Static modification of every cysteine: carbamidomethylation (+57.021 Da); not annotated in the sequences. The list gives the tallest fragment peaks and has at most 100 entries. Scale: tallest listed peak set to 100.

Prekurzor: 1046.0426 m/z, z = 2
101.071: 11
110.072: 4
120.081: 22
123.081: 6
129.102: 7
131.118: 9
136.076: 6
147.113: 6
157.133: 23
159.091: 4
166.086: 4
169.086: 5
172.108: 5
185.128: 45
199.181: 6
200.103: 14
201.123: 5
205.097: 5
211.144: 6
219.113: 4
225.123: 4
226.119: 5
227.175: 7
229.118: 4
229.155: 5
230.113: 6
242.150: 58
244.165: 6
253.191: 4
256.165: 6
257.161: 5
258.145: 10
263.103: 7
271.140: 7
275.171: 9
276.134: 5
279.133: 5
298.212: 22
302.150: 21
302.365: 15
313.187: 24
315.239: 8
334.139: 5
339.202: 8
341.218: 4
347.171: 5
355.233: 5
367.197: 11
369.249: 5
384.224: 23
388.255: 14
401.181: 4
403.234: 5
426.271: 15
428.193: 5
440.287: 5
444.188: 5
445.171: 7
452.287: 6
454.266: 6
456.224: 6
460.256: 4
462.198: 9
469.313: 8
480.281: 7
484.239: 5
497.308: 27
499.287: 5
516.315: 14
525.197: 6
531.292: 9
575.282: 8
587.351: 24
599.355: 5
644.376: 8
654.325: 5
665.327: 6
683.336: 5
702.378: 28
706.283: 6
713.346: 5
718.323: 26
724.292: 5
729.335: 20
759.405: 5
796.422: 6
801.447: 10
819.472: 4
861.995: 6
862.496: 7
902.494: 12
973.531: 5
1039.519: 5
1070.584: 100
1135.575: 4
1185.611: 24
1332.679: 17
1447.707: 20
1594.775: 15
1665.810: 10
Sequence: AIIQAFDFDPATVDAQLQK [0.99]
Monoisotopic mass: 2090.0684 Da
Share of listed intensity explained: 65%
Backbone bonds with an ion: 17 of 18
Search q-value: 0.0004
Protein match: Type IV secretion protein IcmL (JBJ86_16275, A0AAN5PJM3)
Protein positions: 98-116
Taxon: Legionella pneumophila
Residues the ladder does not order: A1-I2
Marked peaks: 1070.58 y10, 242.15 internal-IQ, 185.13 b2, 702.38 y6, 497.31 b5, 313.19 internal-IQA, 1185.61 y11, 587.35 y5, 157.13 a2, 120.08 Imm-F, 298.21 b3, 1447.71 y13, 1332.68 y12, 1594.78 y14, 426.27 b4, 200.10 internal-QA, 516.32 y4, 388.26 y3, 902.49 y8, 101.07 Imm-Q, 1665.81 y15, 258.15 y2-17, 801.45 y7, 462.20 internal-QAFD, 275.17 y2, 469.31 a5, 644.38 b6, 480.28 b5-17, 227.18 internal-II, 263.10 internal-FD, 129.10 y1-18, 147.11 y1, 199.18 internal-II-28, 525.20 internal-FDFD, 257.16 y2-18, 201.12 internal-TV, 484.24 internal-PATVD, 973.53 y9, 172.11 internal-QA-28, 355.23 internal-IIQ, 499.29 y4-17, 759.41 b7, 347.17 internal-QAF, 334.14 internal-AFD, 460.26 internal-IQAF, 219.11 internal-AF

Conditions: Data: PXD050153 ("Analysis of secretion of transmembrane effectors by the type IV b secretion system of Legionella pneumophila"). The sample was taken from Legionella pneumophila. The study asks how transmembrane-domain effectors of Legionella pneumophila are secreted by the type IVb (Dot/Icm) secretion system. Bacterial crude membranes were separated on a sucrose density gradient into 12 fractions, and fractions were analysed by in-gel digestion and LC-MS/MS to profile effector localisation. Some inner membrane samples were urea-extracted before analysis. Enzyme used for proteolysis: trypsin. Run on Q Exactive, fragmented with HCD.